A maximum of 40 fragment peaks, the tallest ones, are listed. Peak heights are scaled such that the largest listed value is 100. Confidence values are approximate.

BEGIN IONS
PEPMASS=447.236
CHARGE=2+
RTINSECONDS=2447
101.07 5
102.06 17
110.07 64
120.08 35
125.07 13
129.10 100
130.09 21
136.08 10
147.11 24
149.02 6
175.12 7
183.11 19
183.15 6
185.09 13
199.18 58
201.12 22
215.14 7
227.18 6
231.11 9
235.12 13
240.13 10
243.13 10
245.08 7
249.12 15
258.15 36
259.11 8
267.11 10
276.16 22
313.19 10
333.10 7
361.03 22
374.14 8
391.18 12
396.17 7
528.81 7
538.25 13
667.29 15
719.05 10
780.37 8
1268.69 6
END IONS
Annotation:
immonium E	102.06
immonium F	120.08
y1-H2O	129.10
y1-NH3	130.09
y1	147.11
a2	199.18
b2	227.18
y2-H2O	258.15
y2	276.16
y3	391.18
y4	538.25
y5	667.29
y6	780.37
Candidate: LLEFDEK (confidence 99%)
Mods: none; Molecular formula: C41H64N8O14; Calculated monoisotopic mass: 892.4542 Da; Bonds covered: 6 of 6; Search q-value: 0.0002; Protein match: Uncharacterized protein (HMPREF9195_00840, A0AA87NSV0)

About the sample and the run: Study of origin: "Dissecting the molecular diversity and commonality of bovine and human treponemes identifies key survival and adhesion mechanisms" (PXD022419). Recorded for this sample: material: cell pellet. Protease: trypsin. Instrument for these spectra: Q Exactive.